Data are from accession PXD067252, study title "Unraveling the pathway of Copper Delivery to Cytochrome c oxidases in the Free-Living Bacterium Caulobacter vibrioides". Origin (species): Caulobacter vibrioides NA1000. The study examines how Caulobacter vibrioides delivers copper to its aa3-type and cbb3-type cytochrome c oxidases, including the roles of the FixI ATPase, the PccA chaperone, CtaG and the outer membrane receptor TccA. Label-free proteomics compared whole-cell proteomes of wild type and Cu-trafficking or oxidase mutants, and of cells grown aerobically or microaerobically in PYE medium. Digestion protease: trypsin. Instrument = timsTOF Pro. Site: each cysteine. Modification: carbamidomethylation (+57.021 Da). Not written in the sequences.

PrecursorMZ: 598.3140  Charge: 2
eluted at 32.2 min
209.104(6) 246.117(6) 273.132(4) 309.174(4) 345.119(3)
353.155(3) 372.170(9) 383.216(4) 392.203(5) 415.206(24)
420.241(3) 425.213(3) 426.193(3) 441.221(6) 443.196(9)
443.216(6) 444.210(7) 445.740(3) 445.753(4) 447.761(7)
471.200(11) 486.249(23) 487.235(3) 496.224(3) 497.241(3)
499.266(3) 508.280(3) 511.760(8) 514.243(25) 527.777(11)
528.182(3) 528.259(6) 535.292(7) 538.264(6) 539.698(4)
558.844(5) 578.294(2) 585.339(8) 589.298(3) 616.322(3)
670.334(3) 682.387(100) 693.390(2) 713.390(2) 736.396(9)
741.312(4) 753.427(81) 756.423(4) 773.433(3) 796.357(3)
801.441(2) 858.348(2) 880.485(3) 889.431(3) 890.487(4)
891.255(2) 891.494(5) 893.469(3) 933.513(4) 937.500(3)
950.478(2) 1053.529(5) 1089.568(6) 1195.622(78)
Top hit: AAYHAPPLEAR
Estimated confidence: 0.99
Formula: C54H82N16O15
Precursor error: -0.9 ppm
Intensity explained: 67%
Neutral mass: 1194.613 Da
Residues the ladder does not order: P7-E9, A10-R11
Fragment ions:
585.339  y5
682.387  y6
753.427  y7
890.487  y8
445.740  y8++
1053.529  y9
443.196  b4
514.243  b5
950.478  b9
736.396  y7-NH3
496.224  b5-H2O
415.206  a4
486.249  a5
589.298  p-H2O++
1195.622  p
209.104  HA internal
372.170  AYH internal
508.280  PPLEA internal